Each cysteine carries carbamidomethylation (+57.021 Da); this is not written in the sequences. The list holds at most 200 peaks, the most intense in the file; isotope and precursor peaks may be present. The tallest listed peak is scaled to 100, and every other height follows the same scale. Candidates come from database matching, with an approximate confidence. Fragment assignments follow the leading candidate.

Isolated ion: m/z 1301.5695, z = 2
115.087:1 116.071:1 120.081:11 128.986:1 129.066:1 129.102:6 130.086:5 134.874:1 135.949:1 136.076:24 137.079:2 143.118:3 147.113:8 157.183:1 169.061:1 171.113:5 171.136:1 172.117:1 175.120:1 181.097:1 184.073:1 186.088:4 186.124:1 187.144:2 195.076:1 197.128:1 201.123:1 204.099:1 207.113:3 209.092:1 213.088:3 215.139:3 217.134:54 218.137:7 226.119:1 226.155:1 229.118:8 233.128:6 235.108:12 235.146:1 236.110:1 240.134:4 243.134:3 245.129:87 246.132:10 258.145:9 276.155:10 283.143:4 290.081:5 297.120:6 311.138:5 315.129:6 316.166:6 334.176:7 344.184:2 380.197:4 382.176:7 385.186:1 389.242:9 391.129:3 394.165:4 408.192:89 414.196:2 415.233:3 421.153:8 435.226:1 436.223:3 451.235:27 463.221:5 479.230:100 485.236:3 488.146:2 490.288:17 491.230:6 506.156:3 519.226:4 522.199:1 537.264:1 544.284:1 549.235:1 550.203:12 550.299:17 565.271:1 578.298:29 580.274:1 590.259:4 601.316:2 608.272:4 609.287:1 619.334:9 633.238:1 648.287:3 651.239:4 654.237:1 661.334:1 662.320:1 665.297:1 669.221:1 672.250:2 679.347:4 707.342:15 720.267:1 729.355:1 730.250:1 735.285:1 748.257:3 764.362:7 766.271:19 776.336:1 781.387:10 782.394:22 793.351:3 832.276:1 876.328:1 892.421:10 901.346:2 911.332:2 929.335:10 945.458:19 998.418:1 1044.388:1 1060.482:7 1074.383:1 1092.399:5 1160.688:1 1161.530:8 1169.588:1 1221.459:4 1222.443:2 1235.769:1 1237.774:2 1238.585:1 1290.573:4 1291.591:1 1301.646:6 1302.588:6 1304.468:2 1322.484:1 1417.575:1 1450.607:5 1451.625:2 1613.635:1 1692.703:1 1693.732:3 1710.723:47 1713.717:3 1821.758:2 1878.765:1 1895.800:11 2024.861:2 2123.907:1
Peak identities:
y1+ +K 147.113
y2+ +E 276.155
y3+ +L 389.242
y4+ +T 490.288
y5+ +E 619.334
y6+ +Y 782.394
y7+ +Y 945.458
y8+ +D 1060.482
y9+ +T 1161.530
y10+ +E 1290.573
y11+ +C 1450.607
y13+ +PY 1710.723
y15+ +GQ 1895.800
y16+ +E 2024.861
y17+ +V 2123.907
b2+ +PF 245.129
b3+ +Y 408.192
b4+ +A 479.230
b5+ +V 578.298
b6+ +E 707.342
b7+ +G 764.362
b8+ +Q 892.421
y1-H2O+ 129.102
y1-NH3+ 130.086
y2-H2O+ 258.145
y5-H2O+ 601.316
y13-H2O+ 1692.703
y14-NH3+ 1821.758
y15-NH3+ 1878.765
a2+ 217.134
a3+ 380.197
a4+ 451.235
a5+ 550.299
a6+ 679.347
int(AV-CO) 143.118
int(AV) 171.113
int(GQ) 186.088
int(TL-CO) 187.144
int(TL-H2O) 197.128
int(VE-CO) 201.123
int(YA-CO) 207.113
int(TL) 215.139
int(QP) 226.119
int(VE) 229.118
int(YA) 235.108
int(LE) 243.134
int(FY-CO) 283.143
int(CE) 290.081
int(EGQ-H2O) 297.120
int(FY) 311.138
int(EGQ) 315.129
int(YAV) 334.176
int(ETL) 344.184
int(FYA) 382.176
int(CET) 391.129
int(VEGQ) 414.196
int(PYC) 421.153
int(YAVE) 463.221
int(CETD) 506.156
int(PYCETD) 766.271
immonium F 120.081
immonium Y 136.076
immonium Y 13C 137.079
int(AV) 13C 172.117
a2+ 13C 218.137
int(YA) 13C 236.110
b2+ 13C 246.132
Putative peptide: PFYAVEGQPYCETDYYETLEK (99%)
Elemental formula: C119H164N24O40S
Calculated mass: 2601.1257 Da
Error: -0.5 ppm
Explained intensity: 81%
Cleavages seen: 18 of 20
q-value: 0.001
Precursor neutral mass: 2601.124 Da

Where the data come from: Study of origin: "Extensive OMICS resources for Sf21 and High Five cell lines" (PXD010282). Species in the dataset: Spodoptera frugiperda and Trichoplusia ni. The sample: strain: Sf21; material: cells; extract: tryptic peptides, high pH reversed-phase prefractionated; method: MaxQuant Andromeda peak list, HCD FTMS. The proteins were cleaved with trypsin. Fragment m/z values are singly charged equivalents where a charge could be assigned, and as recorded otherwise.